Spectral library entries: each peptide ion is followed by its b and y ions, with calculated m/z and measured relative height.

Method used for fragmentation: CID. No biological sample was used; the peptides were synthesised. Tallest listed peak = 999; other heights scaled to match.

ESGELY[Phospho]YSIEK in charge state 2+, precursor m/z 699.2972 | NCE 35
217.082,"10" b2
276.155,"130" y2
389.239,"70" y3
403.146,"30" b4
476.271,"250" y4
498.228,"380" y7++
516.230,"40" b5
562.749,"40" y8++
591.260,"230" y9++
634.776,"140" y10++
639.335,"899" y5
759.260,"50" b6
882.365,"999" y6
922.323,"30" b7
995.449,"659" y7
1009.355,"20" b8
1122.439,"20" b9
1181.513,"90" y9
1251.482,"50" b10
1268.545,"10" y10

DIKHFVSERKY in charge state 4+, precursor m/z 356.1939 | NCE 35
182.081,"48" y1
229.118,"48" b2
233.642,"238" y3++
247.640,"190" b4++
310.176,"523" y2
341.680,"333" y5++
371.533,"48" b9+++
391.214,"428" y6++
398.552,"999" y9+++
414.224,"333" b7++
436.247,"238" y10+++
464.748,"428" y7++
494.272,"48" b4
533.277,"571" y8++
597.325,"95" y9++
682.352,"95" y5

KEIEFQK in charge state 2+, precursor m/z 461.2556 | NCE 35
147.113,"80" y1
258.145,"90" b2
275.171,"30" y2
276.145,"40" y4++
324.174,"10" b5++
371.229,"60" b3
388.203,"30" b6++
397.208,"10" y6++
422.240,"240" y3
500.271,"100" b4
551.282,"160" y4
647.340,"110" b5
664.366,"679" y5
775.398,"250" b6
793.409,"999" y6

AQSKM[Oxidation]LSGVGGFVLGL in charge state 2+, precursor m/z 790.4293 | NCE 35
302.207,"103" y3
401.276,"69" y4
410.205,"34" b8++
415.230,"46" b4
488.250,"69" b10++
516.761,"46" b11++
548.344,"57" y5
562.265,"149" b5
590.295,"195" b12++
605.366,"92" y6
639.829,"517" b13++
647.365,"161" y13++
662.387,"471" y7
675.349,"597" b6
690.881,"207" y14++
696.371,"827" b14++
724.882,"987" b15++
754.911,"218" y15++
761.456,"873" y8
762.381,"930" b7
818.477,"299" y9
819.403,"195" b8
905.509,"368" y10
918.471,"999" b9
975.493,"241" b10
1018.593,"172" y11
1032.514,"126" b11
1165.629,"80" y12
1179.583,"161" b12
1278.651,"368" b13
1293.724,"80" y13
1380.755,"115" y14
1448.757,"11" b15

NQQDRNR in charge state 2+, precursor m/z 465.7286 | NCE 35
175.119,"136" y1
243.109,"272" b2
289.162,"272" y2
344.678,"45" y5++
371.167,"91" b3
408.707,"136" y6++
445.263,"999" y3
486.194,"409" b4
642.295,"91" b5
756.338,"227" b6

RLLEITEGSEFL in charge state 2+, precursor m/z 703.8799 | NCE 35
270.192,"20" b2
279.170,"220" y2
363.729,"20" b6++
383.277,"50" b3
408.213,"30" y3
456.761,"20" b8++
495.245,"20" y4
500.277,"30" b9++
512.319,"130" b4
552.266,"100" y5
564.798,"310" b10++
625.403,"450" b5
638.333,"999" b11++
681.309,"180" y6
726.451,"180" b6
782.357,"270" y7
855.493,"260" b7
895.441,"70" y8
912.515,"80" b8
999.547,"120" b9
1024.483,"30" y9
1128.589,"769" b10
1137.567,"10" y10
1275.658,"50" b11

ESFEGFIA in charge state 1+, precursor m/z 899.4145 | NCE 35
364.150,"20" b3
493.193,"30" b4
536.271,"30" y5
550.214,"240" b5
683.340,"60" y6
697.283,"490" b6
810.367,"999" b7

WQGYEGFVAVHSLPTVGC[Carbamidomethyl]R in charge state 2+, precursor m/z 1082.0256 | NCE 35
315.145,"10" b2
372.167,"10" b3
392.171,"100" y3
491.239,"40" y4
535.230,"10" b4
563.295,"10" y10++
592.287,"30" y5
598.814,"10" y11++
637.801,"20" b11++
648.348,"30" y12++
664.273,"30" b5
689.340,"969" y6
721.294,"20" b6
737.859,"10" b13++
750.393,"40" y14++
786.386,"20" b14++
802.424,"240" y7
814.914,"20" y15++
836.910,"20" b15++
868.362,"50" b7
886.444,"20" b16++
889.456,"529" y8
896.446,"70" y16++
924.957,"440" y17++
967.431,"70" b8
988.986,"20" y18++
994.970,"40" b18++
1026.515,"999" y9
1038.468,"120" b9
1125.583,"320" y10
1137.536,"110" b10
1196.620,"519" y11
1274.595,"260" b11
1295.689,"200" y12
1361.627,"130" b12
1442.757,"60" y13
1474.711,"410" b13
1499.779,"180" y14
1628.821,"50" y15
1672.812,"20" b15
1771.880,"70" b16
1848.906,"40" y17
1988.932,"20" b18